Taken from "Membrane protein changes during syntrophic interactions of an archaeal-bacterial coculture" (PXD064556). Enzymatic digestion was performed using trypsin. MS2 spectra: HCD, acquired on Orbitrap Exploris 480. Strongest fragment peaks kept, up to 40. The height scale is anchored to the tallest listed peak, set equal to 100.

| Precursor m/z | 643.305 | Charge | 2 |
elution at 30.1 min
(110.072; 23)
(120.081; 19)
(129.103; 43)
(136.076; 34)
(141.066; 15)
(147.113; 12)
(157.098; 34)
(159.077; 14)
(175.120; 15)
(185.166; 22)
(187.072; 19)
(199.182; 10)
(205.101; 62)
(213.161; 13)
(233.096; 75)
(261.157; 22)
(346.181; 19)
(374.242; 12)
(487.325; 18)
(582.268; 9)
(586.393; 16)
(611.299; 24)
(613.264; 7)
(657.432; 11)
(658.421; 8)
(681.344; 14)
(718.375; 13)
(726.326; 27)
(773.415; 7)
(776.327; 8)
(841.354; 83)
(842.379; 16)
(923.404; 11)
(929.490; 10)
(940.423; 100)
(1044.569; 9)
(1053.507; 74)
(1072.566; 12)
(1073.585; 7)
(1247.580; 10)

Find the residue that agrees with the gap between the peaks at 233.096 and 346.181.
That is a gap of 113.085, so it matches leucine or isoleucine (L/I) (residue mass 113.084).

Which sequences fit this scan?
TMIVDDSAFMR (0.99)

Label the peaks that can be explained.
120.081: imm. F | 141.066: int. SA-H2O | 159.077: int. SA | 175.120: y1 | 185.166: int. IV-CO | 205.101: a2 | 213.161: int. IV | 233.096: b2 | 346.181: b3 | 611.299: y5 | 726.326: y6 | 841.354: y7 | 923.404: y8-NH3 | 940.423: y8 | 1053.507: y9

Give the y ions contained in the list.
y1, y5, y6, y7, y8 and y9.

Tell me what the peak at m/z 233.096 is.
The ion b2 accounts for m/z 233.096: the first 2 residues (TM), charge 1+.

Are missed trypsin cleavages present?
There are none.